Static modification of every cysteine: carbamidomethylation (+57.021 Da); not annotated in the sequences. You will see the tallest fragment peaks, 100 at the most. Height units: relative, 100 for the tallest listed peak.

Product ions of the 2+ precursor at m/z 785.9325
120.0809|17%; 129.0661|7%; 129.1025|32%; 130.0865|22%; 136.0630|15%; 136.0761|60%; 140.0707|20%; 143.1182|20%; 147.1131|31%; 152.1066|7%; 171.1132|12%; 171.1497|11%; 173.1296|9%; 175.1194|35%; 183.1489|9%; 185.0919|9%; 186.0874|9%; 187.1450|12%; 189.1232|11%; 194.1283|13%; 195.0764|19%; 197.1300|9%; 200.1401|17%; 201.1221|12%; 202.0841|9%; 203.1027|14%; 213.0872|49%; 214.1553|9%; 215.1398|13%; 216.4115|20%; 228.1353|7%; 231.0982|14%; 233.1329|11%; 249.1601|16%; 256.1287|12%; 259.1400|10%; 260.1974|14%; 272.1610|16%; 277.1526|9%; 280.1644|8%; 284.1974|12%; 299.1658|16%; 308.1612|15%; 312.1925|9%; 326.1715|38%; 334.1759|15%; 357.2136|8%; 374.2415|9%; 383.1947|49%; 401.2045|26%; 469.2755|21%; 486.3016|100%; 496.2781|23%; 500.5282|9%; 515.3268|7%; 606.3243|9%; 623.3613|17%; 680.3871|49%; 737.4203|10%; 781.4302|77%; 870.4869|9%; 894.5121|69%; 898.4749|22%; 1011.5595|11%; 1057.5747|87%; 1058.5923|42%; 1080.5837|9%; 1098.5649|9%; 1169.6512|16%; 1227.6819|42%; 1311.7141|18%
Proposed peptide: ETLGLYLTGHPITR
Estimated probability: 99%
Modified residues: none
Elemental formula: C71H115N19O21
Calculated monoisotopic mass: 1569.8515 Da
Matched intensity: 61%
Backbone bonds with an ion: 10 of 13
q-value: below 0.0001
Protein match: DNA polymerase III subunit alpha (dnaE, B4F255)
Neutral mass: 1569.850 Da
Stretches of unproven order: E1-T2, P11-T13
What each peak is:
486.3016 y4
1057.5747 y9
781.4302 y7
894.5121 y8
136.0761 imm Y
383.1947 b4-H2O
213.0872 b2-H2O
680.3871 y6
1227.6819 y11
326.1715 b3-H2O
175.1194 y1
401.2045 b4
496.2781 b5-H2O
469.2755 y4-NH3
143.1182 int LG-CO
623.3613 y5
272.1610 int TLG
249.1601 int LY-CO
334.1759 int GLY
203.1027 a2
231.0982 b2
215.1398 int TL
171.1132 int LG
284.1974 int LGL
187.1450 int TL-CO
259.1400 y2-NH3
277.1526 int LY
312.1925 int PIT
197.1300 int TL-H2O

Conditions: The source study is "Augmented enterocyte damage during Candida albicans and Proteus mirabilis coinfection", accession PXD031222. Species in the dataset: Candida albicans and Proteus mirabilis HI4320. Sample conditions: strain: HI4320; medium: KBM cell culture medium; treatment: none (unconditioned medium); time: 5 h. Digested with trypsin. The measurements were made on Q Exactive HF.